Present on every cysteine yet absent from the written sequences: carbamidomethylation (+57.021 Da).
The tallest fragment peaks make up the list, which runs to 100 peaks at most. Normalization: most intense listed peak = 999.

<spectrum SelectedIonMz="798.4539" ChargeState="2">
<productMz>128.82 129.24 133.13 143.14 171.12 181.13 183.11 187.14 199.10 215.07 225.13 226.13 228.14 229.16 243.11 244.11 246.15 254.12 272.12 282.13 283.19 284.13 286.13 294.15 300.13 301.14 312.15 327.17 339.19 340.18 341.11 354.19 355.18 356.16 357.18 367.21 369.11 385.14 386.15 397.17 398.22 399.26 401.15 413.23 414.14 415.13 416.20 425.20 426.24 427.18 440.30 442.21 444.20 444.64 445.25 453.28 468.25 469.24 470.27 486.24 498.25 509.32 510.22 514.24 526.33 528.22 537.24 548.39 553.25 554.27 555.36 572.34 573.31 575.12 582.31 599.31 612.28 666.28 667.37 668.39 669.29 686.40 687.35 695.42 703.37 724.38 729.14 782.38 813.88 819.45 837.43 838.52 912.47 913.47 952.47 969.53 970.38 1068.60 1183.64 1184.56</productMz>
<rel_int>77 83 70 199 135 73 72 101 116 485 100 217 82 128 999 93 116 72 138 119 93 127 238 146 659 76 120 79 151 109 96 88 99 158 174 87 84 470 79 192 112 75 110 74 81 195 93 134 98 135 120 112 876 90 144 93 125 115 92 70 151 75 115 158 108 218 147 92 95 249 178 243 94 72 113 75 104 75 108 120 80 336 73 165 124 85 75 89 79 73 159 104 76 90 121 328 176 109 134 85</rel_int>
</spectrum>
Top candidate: AEVDVLTLTATPIPR (good)
Mods: none | Theoretical neutral mass: 1594.8930 Da | Matched intensity: 20% | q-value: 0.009 | From protein: Transcription-repair-coupling factor (mfd, Q114Y2) | Location: 768-782 | Taxon: Trichodesmium erythraeum | Observed mass: 1594.893 Da | Stretches of unproven order: A1-V3, T7-P12, I13-R15
Annotation: 183.11 is b2-18; 254.12 is y2-18; 272.12 is y2 or a3; 282.13 is b3-18; 300.13 is b3; 367.21 is y3-18; 385.14 is y3; 386.15 is y3 13C; 397.17 is b4-18; 415.13 is b4; 486.24 is a5; 514.24 is b5; 599.31 is a6; 952.47 is y9-17; 969.53 is y9; 970.38 is y9 13C

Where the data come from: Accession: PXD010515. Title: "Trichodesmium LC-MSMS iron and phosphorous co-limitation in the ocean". organism=Trichodesmium erythraeum IMS101. Experimental condition: strain: IMS101. Cleaved with trypsin. Spectra from Orbitrap Fusion. Fragments were measured at unit resolution, so match them within 0.5 m/z.